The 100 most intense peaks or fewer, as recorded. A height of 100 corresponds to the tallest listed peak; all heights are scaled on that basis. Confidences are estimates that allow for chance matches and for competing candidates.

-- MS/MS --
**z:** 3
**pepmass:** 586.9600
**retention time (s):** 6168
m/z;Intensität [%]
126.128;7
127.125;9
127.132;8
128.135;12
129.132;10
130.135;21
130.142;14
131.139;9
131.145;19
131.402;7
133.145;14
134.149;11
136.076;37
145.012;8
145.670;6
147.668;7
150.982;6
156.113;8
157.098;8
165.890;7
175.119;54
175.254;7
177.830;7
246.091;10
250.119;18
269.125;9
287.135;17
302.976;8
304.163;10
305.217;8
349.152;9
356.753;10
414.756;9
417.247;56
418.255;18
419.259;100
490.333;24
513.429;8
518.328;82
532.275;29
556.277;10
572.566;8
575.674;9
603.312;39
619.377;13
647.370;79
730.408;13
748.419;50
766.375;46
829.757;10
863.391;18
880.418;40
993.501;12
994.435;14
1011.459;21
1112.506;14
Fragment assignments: 175.119 [y1 +R] | 304.163 [y2 +E] | 417.247 [y3 +I] | 532.275 [y4 +D] | 603.312 [y5 +A] | 766.375 [y6 +Y] | 880.418 [y7 +N] | 1011.459 [y8 +M] | 1112.506 [y9 +T] | 419.259 [b1 +[+304.2071]-N] | 518.328 [b2 +V] | 647.370 [b3 +E] | 748.419 [b4 +T] | 993.501 [b6 +MN] | 287.135 [y2-NH3] | 863.391 [y7-NH3] | 994.435 [y8-NH3] | 730.408 [b4-H2O] | 490.333 [a2] | 619.377 [a3] | 246.091 [internal-MN] | 349.152 [internal-NYA] | 136.076 [imm Y] | 305.217 [tag ion] | 126.128 [reporter] | 127.125 [reporter] | 127.132 [reporter] | 128.135 [reporter] | 129.132 [reporter] | 130.135 [reporter] | 130.142 [reporter] | 131.139 [reporter] | 131.145 [reporter] | 133.145 [reporter] | 134.149 [reporter]
ID: [+304.2071]-NVETMNYADIER [99%]
Bond coverage: 11 of 11; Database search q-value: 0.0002; Organism: Mus musculus; Measured neutral mass: 1757.858 Da; Order taken from the database: none

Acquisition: The biological source of the sample is Mus musculus. Experimental condition: strain: Ts65Dn x B6C3F1 offspring; material: cerebral cortex synaptic fraction; extract: Triton-insoluble synaptic fraction. The protein sample was treated with trypsin for digestion. Data acquired on Orbitrap Fusion.